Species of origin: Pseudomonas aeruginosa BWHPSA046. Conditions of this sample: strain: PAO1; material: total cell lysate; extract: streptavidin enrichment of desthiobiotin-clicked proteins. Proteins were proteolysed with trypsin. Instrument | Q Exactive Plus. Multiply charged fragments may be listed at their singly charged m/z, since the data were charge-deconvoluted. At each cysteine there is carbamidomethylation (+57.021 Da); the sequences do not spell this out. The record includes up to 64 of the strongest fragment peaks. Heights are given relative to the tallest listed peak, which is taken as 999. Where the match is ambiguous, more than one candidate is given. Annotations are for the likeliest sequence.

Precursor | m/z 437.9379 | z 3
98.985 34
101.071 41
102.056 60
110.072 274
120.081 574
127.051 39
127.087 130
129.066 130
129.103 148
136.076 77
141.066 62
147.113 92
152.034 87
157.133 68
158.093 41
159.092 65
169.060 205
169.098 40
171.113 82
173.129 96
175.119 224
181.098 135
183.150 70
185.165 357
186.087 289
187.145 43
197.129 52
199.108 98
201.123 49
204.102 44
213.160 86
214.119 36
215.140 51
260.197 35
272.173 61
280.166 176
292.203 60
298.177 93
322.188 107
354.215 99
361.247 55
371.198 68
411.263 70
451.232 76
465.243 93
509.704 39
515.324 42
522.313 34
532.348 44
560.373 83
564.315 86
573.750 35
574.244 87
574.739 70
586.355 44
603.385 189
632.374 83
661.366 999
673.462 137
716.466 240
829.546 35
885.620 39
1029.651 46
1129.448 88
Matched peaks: 101.071 = imm(Q), 129.103 = y1-18, 147.113 = y1, 158.093 = a2, 169.060 = b2-17, 186.087 = b2, 260.197 = y2, 361.247 = y3, 465.243 = b5-18, 515.324 = y4-17, 532.348 = y4, 586.355 = y5-17, 603.385 = y5, 716.466 = y6, 829.546 = y7
Leading candidate: GQPTVILAK(carb)TIK, probability 90%
Formula: C59H106N16O17
Monoisotopic mass: 1310.7922 Da
Error: -0.2 ppm
Explained intensity: 22%
Source protein: Pyruvate dehydrogenase E1 component (aceE, Q59637)
Measured neutral mass: 1310.792 Da
Residues the ladder does not order: G1-Q2, P3-V5